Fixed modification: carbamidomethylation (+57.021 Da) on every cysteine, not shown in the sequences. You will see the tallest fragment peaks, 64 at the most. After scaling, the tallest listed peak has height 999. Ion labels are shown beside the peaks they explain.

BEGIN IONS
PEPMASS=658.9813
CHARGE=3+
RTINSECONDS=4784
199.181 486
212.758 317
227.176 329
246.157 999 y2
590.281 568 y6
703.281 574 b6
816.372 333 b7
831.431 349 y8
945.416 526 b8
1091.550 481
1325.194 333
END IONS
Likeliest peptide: NRDMADLEAQLQAASDAR
P(correct): 0.90
Molecular formula: C78H131N27O31S | Precursor error: -0.2 ppm | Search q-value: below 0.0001 | Precursor neutral mass: 1973.922 Da | Order taken from the database: N1-D6, A9-Q10, L11-Q12, A13-D16, A17-R18

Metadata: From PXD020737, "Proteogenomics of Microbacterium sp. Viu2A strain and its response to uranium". The material is from Microbacterium sp. Shotgun proteomics of the bacterium Microbacterium sp. Viu2A exposed to 10 µM uranyl nitrate versus an unexposed control. Cells were sampled 30 min, 4 h and 24 h after exposure, and proteins were identified against a database derived from the strain's complete genome. Sample details: strain: Viu2A. Proteins were digested with trypsin. Data were collected on Q Exactive HF.